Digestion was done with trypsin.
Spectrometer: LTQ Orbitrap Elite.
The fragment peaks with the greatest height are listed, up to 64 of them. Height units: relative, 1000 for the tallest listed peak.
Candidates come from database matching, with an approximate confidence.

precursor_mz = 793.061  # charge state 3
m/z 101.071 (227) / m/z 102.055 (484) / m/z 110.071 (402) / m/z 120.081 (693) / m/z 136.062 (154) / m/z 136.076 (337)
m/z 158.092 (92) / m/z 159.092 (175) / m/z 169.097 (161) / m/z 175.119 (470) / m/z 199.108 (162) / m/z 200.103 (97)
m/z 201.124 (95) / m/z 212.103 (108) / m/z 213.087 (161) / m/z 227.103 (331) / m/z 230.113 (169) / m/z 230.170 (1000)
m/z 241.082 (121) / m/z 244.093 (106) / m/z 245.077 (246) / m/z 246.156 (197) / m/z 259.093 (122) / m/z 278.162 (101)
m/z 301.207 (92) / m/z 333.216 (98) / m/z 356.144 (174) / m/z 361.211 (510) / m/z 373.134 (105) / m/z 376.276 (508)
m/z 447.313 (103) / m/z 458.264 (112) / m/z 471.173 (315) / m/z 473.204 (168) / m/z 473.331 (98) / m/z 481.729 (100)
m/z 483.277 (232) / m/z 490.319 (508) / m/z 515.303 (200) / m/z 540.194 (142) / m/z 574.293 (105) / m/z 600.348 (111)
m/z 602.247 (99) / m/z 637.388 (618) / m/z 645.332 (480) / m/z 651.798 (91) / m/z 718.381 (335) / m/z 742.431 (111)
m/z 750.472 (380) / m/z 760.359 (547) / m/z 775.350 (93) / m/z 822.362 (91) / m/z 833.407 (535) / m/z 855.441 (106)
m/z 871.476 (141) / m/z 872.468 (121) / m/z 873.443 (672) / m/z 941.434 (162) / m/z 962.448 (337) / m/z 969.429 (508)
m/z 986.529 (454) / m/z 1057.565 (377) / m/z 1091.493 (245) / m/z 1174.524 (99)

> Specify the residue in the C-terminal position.
R, that is, arginine.

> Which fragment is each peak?
ion	m/z
immonium Q	101.071
immonium E	102.055
immonium Y	136.076
y1-NH3	158.092
y1	175.119
tag ion	230.170
y2	246.156
a1	333.216
b1	361.211
b2	458.264
PPYD internal	473.204
y5	574.293
PPYDE internal	602.247
y6	645.332
b4	718.381
y7	760.359
b5	833.407
y8-H2O	855.441
y8	873.443
b6	962.448
y9	986.529
y10	1057.565
b7	1091.493
b8-H2O	1174.524

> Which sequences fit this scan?
[TMT6plex]-MPPYDEETQAIIDAAQEAR
Conf.: confident, 99%

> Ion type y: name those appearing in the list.
y1, y2, y5, y6, y7, y8, y9 and y10.

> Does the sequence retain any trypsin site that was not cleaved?
None.

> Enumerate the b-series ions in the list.
b1, b2, b4, b5, b6 and b7.

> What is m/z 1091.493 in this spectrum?
The ion b7 gives the peak at m/z 1091.493; it corresponds to the first 7 residues (MPPYDEE), charge 1+.